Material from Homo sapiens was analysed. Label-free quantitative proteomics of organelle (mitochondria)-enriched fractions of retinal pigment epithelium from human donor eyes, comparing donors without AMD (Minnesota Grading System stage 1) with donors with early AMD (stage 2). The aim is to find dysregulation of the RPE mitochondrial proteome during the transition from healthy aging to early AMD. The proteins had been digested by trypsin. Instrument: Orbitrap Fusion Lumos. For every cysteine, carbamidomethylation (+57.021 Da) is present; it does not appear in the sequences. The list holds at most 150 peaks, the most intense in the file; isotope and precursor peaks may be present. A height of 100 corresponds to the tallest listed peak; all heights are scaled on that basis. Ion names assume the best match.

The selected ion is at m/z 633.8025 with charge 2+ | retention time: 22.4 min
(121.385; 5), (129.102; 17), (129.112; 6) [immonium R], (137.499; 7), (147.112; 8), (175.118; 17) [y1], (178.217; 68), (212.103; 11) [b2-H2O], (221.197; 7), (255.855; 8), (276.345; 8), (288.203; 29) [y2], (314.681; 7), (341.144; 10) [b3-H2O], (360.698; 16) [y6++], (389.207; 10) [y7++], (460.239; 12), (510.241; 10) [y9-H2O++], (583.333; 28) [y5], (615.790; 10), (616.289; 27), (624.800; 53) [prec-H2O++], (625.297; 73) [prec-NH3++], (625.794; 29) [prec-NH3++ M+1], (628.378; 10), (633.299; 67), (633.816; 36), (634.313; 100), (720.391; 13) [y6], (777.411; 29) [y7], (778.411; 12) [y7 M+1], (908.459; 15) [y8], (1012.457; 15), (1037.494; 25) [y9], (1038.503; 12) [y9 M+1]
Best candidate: QTEMGHGTHLR
Probability: 99%
Runners-up: none in contention
Formula: C51H83N19O17S | Monoisotopic mass: 1265.5935 Da | Intensity explained: 49% | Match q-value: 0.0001 | From protein: Peroxisomal acyl-coenzyme A oxidase 1 (ACOX1, Q15067) | Species: Homo sapiens